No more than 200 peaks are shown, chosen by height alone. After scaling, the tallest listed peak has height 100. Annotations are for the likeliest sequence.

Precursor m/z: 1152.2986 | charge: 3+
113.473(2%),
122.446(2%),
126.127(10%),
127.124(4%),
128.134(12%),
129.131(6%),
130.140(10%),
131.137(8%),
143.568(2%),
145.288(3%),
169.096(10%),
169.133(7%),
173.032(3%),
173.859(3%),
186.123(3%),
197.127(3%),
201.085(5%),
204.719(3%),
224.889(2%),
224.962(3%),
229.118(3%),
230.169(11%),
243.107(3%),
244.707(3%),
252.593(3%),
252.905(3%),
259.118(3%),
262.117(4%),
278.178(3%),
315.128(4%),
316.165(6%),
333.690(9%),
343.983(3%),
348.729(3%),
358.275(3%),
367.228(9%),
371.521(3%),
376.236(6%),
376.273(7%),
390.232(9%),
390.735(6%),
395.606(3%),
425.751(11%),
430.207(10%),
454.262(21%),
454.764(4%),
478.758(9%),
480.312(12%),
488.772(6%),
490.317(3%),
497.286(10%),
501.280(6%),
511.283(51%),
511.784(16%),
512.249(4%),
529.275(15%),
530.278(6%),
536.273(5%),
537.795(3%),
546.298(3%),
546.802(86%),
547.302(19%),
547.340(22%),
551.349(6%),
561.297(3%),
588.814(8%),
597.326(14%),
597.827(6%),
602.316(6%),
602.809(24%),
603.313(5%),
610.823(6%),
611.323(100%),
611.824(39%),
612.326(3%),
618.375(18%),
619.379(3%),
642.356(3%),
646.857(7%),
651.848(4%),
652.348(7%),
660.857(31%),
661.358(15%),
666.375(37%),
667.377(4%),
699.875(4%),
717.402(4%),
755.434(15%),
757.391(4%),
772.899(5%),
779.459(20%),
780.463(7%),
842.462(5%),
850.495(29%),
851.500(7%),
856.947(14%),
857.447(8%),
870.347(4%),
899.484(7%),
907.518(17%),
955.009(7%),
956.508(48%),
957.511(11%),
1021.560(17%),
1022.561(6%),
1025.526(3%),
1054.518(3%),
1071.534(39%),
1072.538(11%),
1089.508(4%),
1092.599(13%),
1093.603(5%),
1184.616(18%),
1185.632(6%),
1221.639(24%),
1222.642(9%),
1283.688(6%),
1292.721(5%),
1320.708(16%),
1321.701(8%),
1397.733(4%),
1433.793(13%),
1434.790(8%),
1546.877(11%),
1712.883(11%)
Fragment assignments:
tag reporter 126.127
tag reporter 127.124
tag reporter 128.134
tag reporter 129.131
tag reporter 130.140
tag reporter 131.137
internal-PA 169.096
internal-PV-CO 169.133
internal-PV 197.127
internal-AE 201.085
internal-DL 229.118
intact tag 230.169
internal-AGN 243.107
internal-FN 262.117
internal-NAE 315.128
internal-PAF 316.165
b4++ 333.690
b1 367.228
y1 376.273
b5++ 390.232
b5++ isotope 390.735
b6++ 425.751
internal-PAFN 430.207
b7++ 454.262
b7++ isotope 454.764
y8++ 478.758
b2 480.312
y2 490.317
b8++ 511.283
b8++ isotope 511.784
internal-PAFNV 529.275
internal-PAFNV isotope 530.278
y9++ 536.273
b9-H2O++ 537.795
b9++ 546.802
b9++ isotope 547.302
y3 547.340
b3 551.349
b10-H2O++ 602.316
b10-NH3++ 602.809
b10-NH3++ isotope 603.313
b10++ 611.323
b10++ isotope 611.824
b10++ 2nd isotope 612.326
y4 618.375
y4 isotope 619.379
internal-PAFNVI 642.356
b11-H2O++ 651.848
b11-NH3++ 652.348
b11++ 660.857
b11++ isotope 661.358
b4 666.375
b4 isotope 667.377
b12++ 717.402
y5 755.434
y13++ 772.899
b5 779.459
b5 isotope 780.463
y6 842.462
b6 850.495
b6 isotope 851.500
y15++ 856.947
y15++ isotope 857.447
y7 899.484
b7 907.518
y17++ 955.009
y8 956.508
y8 isotope 957.511
b8 1021.560
b8 isotope 1022.561
y9-NH3 1054.518
y9 1071.534
y9 isotope 1072.538
b9 1092.599
b9 isotope 1093.603
y10 1184.616
b10 1221.639
b10 isotope 1222.642
y11 1283.688
b11 1320.708
b11 isotope 1321.701
y12 1397.733
b12 1433.793
b12 isotope 1434.790
b13 1546.877
y15 1712.883
Possible identities:
1. (+229.16)-HIADLAGNAEVILPVPAFNVIN(+0.98)GGSHAGNK(+229.16) - 99%
Modifications: a TMT 6/10/11-plex tag on the N-terminus, deamidation on N22 and a TMT 6/10/11-plex tag on K30
Precursor error: -1.0 ppm
Share of listed intensity explained: 88%
Bonds covered: 27 of 29
From protein: phosphopyruvate hydratase (ENO1, A0ABI8AHC4)
Residues: 133-162
Organism: Felis catus
Order not shown by the fragments: P14-V15, P16-A17

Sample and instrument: Species: Felis catus. Experimental condition: material: kidney cortex. Protein cleavage by trypsin. The spectra were recorded on Orbitrap Fusion Lumos.